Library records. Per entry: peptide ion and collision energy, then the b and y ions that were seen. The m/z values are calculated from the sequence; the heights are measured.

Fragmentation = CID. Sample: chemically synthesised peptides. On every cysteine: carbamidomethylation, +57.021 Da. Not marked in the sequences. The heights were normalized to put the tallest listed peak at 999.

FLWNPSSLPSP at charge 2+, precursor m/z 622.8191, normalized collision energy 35
203.10 , 71 "y2"; 261.16 , 67 "b2";
300.16 , 453 "y3"; 413.24 , 288 "y4";
447.24 , 197 "b3"; 500.27 , 70 "y5";
561.28 , 605 "b4"; 587.30 , 245 "y6";
684.36 , 719 "y7"; 745.37 , 107 "b6";
798.40 , 271 "y8"; 832.40 , 440 "b7";
945.48 , 999 "b8"; 984.48 , 16 "y9";
1042.54 , 88 "b9"; 1097.56 , 20 "y10";
1129.57 , 500 "b10"

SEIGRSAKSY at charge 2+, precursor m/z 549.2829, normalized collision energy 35
182.08 , 72 "y1"; 217.08 , 192 "b2";
269.11 , 260 "y2"; 272.15 , 2 "b5 2+";
330.17 , 28 "b3"; 351.18 , 13 "b7 2+";
356.19 , 3 "y6 2+"; 384.70 , 15 "y7 2+";
387.19 , 3 "b4"; 397.21 , 67 "y3";
415.23 , 112 "b8 2+"; 441.25 , 780 "y8 2+";
458.75 , 999 "b9 2+"; 505.77 , 36 "y9 2+";
543.29 , 35 "b5"; 555.28 , 7 "y5";
630.32 , 24 "b6"; 701.36 , 234 "b7";
711.38 , 14 "y6"; 768.40 , 194 "y7";
829.45 , 633 "b8"; 881.48 , 159 "y8";
916.48 , 17 "b9"

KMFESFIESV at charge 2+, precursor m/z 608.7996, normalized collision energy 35
205.12 , 322 "y2"; 260.14 , 18 "b2";
312.15 , 5 "b5 2+"; 334.16 , 202 "y3";
407.21 , 77 "b3"; 442.22 , 38 "b7 2+";
447.24 , 137 "y4"; 506.74 , 151 "b8 2+";
536.25 , 375 "b4"; 550.26 , 760 "b9 2+";
594.31 , 105 "y5"; 623.29 , 140 "b5";
681.35 , 148 "y6"; 770.35 , 332 "b6";
810.39 , 74 "y7"; 883.44 , 879 "b7";
957.46 , 49 "y8"; 1012.48 , 999 "b8";
1088.50 , 6 "y9"; 1099.51 , 240 "b9"

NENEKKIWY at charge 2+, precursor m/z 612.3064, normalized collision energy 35
182.08 , 32 "y1"; 244.09 , 189 "b2";
305.17 , 18 "y4 2+"; 358.14 , 55 "b3";
368.16 , 406 "y2"; 369.22 , 63 "y5 2+";
372.19 , 20 "b6 2+"; 433.74 , 12 "y6 2+";
481.24 , 44 "y3"; 487.18 , 222 "b4";
490.76 , 619 "y7 2+"; 521.77 , 999 "b8 2+";
555.28 , 199 "y8 2+"; 615.27 , 19 "b5";
737.43 , 300 "y5"; 743.37 , 256 "b6";
856.45 , 643 "b7"; 866.48 , 111 "y6";
980.52 , 237 "y7"; 1042.53 , 54 "b8";
1109.56 , 1 "y8"

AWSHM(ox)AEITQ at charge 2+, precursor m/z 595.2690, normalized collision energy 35
248.12 , 363 "y2"; 258.12 , 20 "b2";
345.16 , 8 "b3"; 361.21 , 99 "y3";
415.17 , 8 "b7 2+"; 423.19 , 6 "y7 2+";
466.71 , 2 "y8 2+"; 471.71 , 43 "b8 2+";
482.21 , 30 "b4"; 490.25 , 55 "y4";
522.23 , 137 "b9 2+"; 561.29 , 28 "y5";
629.25 , 25 "b5"; 700.29 , 42 "b6";
708.32 , 9 "y6"; 829.33 , 233 "b7";
845.38 , 14 "y7"; 932.41 , 49 "y8";
942.41 , 999 "b8"; 1043.46 , 483 "b9"

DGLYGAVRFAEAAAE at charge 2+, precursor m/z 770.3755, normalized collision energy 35
219.10 , 18 "y2"; 286.14 , 8 "b3";
290.13 , 32 "y3"; 361.17 , 51 "y4";
449.20 , 24 "b4"; 482.25 , 2 "y9 2+";
490.21 , 86 "y5"; 490.25 , 86 "b9 2+";
506.22 , 10 "b5"; 525.77 , 14 "b10 2+";
546.28 , 6 "y11 2+"; 561.25 , 56 "y6";
577.26 , 21 "b6"; 590.29 , 98 "b11 2+";
625.81 , 776 "b12 2+"; 627.81 , 37 "y12 2+";
661.33 , 999 "b13 2+"; 676.33 , 62 "b7";
684.35 , 11 "y13 2+"; 696.85 , 767 "b14 2+";
708.32 , 49 "y7"; 832.43 , 93 "b8";
864.42 , 89 "y8"; 963.49 , 45 "y9";
979.50 , 61 "b9"; 1034.53 , 16 "y10";
1050.54 , 223 "b10"; 1091.55 , 58 "y11";
1179.58 , 178 "b11"; 1250.62 , 150 "b12";
1254.61 , 13 "y12"; 1321.65 , 191 "b13";
1367.70 , 1 "y13"; 1392.69 , 10 "b14";
1424.72 , 1 "y14"

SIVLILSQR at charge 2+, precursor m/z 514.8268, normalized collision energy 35
175.12 , 131 "y1"; 201.12 , 195 "b2";
252.15 , 7 "y4 2+"; 300.19 , 310 "b3";
303.18 , 299 "y2"; 308.69 , 1 "y5 2+";
365.23 , 10 "y6 2+"; 390.21 , 999 "y3";
413.28 , 404 "b4"; 414.77 , 311 "y7 2+";
471.31 , 30 "y8 2+"; 503.29 , 815 "y4";
526.36 , 309 "b5"; 616.38 , 465 "y5";
639.44 , 579 "b6"; 726.48 , 187 "b7";
729.46 , 389 "y6"; 828.53 , 430 "y7";
854.53 , 95 "b8"